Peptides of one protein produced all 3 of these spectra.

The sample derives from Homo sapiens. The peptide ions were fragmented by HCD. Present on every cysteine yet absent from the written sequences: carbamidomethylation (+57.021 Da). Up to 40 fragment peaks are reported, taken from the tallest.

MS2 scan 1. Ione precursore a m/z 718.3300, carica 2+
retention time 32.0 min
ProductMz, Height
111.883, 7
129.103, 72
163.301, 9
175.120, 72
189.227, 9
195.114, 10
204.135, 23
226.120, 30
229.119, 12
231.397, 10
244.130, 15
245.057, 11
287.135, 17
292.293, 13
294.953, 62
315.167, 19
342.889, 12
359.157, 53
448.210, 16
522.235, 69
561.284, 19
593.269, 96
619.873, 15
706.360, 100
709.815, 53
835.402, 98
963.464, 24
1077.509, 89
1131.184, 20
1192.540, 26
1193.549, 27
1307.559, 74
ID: KDDNQEIASMER (prob. 0.99)
Assignments:
ion	m/z
y1+	175.120
y4+	522.235
y5+	593.269
y6+	706.360
y7+	835.402
y8+	963.464
y9+	1077.509
y10+	1192.540
y11+	1307.559
b2+	244.130
b3+	359.157
y2-NH3+	287.135
b2-H2O+	226.120
precursor-NH3++	709.815
y10+ isotope	1193.549

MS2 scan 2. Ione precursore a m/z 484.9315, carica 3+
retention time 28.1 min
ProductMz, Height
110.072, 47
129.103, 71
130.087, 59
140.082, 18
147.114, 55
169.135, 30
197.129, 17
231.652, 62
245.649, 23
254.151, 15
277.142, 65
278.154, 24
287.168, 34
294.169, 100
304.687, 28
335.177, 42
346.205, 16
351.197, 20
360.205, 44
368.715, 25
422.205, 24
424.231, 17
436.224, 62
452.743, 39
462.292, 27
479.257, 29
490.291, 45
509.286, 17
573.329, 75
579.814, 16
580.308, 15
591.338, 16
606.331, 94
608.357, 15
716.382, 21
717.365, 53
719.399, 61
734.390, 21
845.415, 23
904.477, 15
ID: HRPVTQQGLTGMK (prob. 0.99)
Assignments:
ion	m/z
y1+	147.114
y2+	278.154
y3+	335.177
y4+	436.224
y6+	606.331
y7+	734.390
y11++	580.308
b2+	294.169
b4+	490.291
b4++	245.649
b5+	591.338
b6+	719.399
b6++	360.205
b7++	424.231
b8+	904.477
b8++	452.743
b9++	509.286
y1-H2O+	129.103
y1-NH3+	130.087
y7-H2O+	716.382
y7-NH3+	717.365
y8-NH3+	845.415
b2-NH3+	277.142
b5-H2O+	573.329
b5-H2O++	287.168
b6-H2O++	351.197
a4+	462.292
precursor-NH3+++	479.257
int(PV-CO)	169.135
int(PV)	197.129
imm(H)	110.072

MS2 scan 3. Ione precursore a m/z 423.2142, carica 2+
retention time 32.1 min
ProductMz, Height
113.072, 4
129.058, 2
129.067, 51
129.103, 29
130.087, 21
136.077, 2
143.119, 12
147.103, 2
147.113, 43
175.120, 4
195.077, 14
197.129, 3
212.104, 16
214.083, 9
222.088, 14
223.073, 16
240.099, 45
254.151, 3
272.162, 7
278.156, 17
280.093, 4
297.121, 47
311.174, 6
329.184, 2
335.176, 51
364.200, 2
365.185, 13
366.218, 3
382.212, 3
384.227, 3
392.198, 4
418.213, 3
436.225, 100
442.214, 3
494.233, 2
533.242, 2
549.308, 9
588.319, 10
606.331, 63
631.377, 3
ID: (-17.03)-QQGLTGMK (prob. 0.99)
Assignments:
ion	m/z
y1+	147.113
y2+	278.156
y3+	335.176
y4+	436.225
y5+	549.308
y6+	606.331
b2+	240.099
b3+	297.121
y1-H2O+	129.103
y1-NH3+	130.087
y4-H2O+	418.213
y6-H2O+	588.319
b2-H2O+	222.088
b2-NH3+	223.073
b3-NH3+	280.093
b4-H2O+	392.198
a2+	212.104
int(GLT-H2O)	254.151
int(GLT)	272.162
int(GLTG)	329.184

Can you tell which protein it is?
Intraflagellar transport protein 74 homolog (IFT74, Q96LB3).

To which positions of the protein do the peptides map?
HRPVTQQGLTGMK (69-81), QQGLTGMK (74-81), KDDNQEIASMER (313-324).

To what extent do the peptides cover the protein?
Sequence coverage is 4% (25 of 600 residues).